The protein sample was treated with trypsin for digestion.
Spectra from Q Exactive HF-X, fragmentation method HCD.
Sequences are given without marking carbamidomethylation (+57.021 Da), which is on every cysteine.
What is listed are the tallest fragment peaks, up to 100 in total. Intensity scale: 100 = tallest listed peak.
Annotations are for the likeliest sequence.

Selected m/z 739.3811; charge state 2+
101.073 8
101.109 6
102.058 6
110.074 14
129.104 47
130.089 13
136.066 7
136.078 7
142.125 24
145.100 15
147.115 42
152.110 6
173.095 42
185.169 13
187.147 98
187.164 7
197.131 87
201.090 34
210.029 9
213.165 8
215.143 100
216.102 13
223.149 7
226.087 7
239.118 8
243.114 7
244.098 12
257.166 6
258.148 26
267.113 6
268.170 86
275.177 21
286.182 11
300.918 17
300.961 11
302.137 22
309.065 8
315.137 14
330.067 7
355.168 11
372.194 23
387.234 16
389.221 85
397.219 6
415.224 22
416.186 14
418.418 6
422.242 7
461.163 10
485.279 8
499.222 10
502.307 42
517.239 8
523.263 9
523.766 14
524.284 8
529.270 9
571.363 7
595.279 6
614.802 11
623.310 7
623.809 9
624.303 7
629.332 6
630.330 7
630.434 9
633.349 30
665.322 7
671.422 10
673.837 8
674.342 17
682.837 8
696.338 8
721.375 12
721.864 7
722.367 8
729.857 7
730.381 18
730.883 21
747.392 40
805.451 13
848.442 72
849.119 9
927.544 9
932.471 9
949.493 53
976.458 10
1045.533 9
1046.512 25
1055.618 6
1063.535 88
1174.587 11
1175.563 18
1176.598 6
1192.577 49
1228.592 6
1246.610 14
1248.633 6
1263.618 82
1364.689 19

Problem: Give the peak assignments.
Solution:
imm. Q 101.073
imm. K 101.109
imm. E 102.058
y1-H2O 129.104
y1-NH3 130.089
internal TA-CO 145.100
y1 147.115
internal TA 173.095
a2 187.147
b2-H2O 197.131
internal AE 201.090
b2 215.143
internal NT 216.102
internal EN-H2O 226.087
internal NQ 243.114
internal EN 244.098
y2-H2O 257.166
y2-NH3 258.148
b3-H2O 268.170
y2 275.177
b3 286.182
internal TAE 302.137
internal AEN 315.137
y3-NH3 372.194
y3 389.221
b4-H2O 397.219
b4 415.224
internal TAEN 416.186
y4-NH3 485.279
y4 502.307
y9-H2O++ 523.263
b5 529.270
y11-H2O++ 623.310
y11-H2O++ iso1 623.809
y5 633.349
y12-H2O++ 673.837
y12++ 682.837
prec-H2O++ 730.381
prec-H2O++ iso1 730.883
y6 747.392
y7 848.442
y8-NH3 932.471
y8 949.493
b9 976.458
y9-H2O 1045.533
y9-NH3 1046.512
y9 1063.535
y10-NH3 1175.563
y10 1192.577
y11 1263.618

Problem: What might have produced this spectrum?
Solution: ITAENTTNMLNQK (confidence 0.99)

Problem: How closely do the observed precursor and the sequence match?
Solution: The error is +15.8 ppm relative to the theoretical m/z of 739.3694.

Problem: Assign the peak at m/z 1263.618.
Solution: m/z 1263.618, ion y11, the last 11 residues (AENTTNMLNQK), charge 1+.